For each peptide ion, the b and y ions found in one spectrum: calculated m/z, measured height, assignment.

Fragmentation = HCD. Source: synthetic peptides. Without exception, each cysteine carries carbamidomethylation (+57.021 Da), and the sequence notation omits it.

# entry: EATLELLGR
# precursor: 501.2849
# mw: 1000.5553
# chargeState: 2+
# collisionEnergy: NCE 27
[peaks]
175.119|3 [y1]
201.087|14 [b2]
232.140|34 [y2]
302.135|9 [b3]
345.224|36 [y3]
350.721|6 [y6²⁺]
401.245|5 [y7²⁺]
415.219|2 [b4]
458.309|67 [y4]
544.261|2 [b5]
587.351|100 [y5]
657.345|1 [b6]
700.435|30 [y6]
801.483|33 [y7]
872.520|3 [y8]
END

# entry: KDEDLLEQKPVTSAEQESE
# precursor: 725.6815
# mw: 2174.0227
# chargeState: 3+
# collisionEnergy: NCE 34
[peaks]
148.060|92 [y1]
235.092|100 [y2]
244.129|10 [b2]
364.135|3 [y3]
373.172|10 [b3]
488.199|20 [b4]
492.194|4 [y4]
550.285|2 [b9²⁺]
601.283|30 [b5]
648.346|6 [b11²⁺]
714.367|33 [b6]
742.386|6 [b13²⁺]
777.904|8 [b14²⁺]
842.425|16 [b15²⁺]
843.409|24 [b7]
844.423|8 [y15²⁺]
906.455|7 [b16²⁺]
971.468|25 [b8]
1099.563|11 [b9]
END

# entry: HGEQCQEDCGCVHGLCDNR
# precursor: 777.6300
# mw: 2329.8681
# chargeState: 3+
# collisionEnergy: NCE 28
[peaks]
195.088|27 [b2]
289.162|100 [y2]
436.196|36 [y7²⁺]
564.219|9 [y4]
674.271|55 [y11²⁺]
677.304|9 [y5]
731.785|18 [y12²⁺]
734.325|64 [y6]
799.282|55 [b13²⁺]
827.793|9 [b14²⁺]
869.321|9 [b7]
871.384|45 [y7]
884.335|9 [b15²⁺]
940.351|9 [y15²⁺]
984.348|36 [b8]
1021.864|100 [b17²⁺]
1068.901|27 [y17²⁺]
1097.412|45 [y18²⁺]
1460.499|9 [b12]
END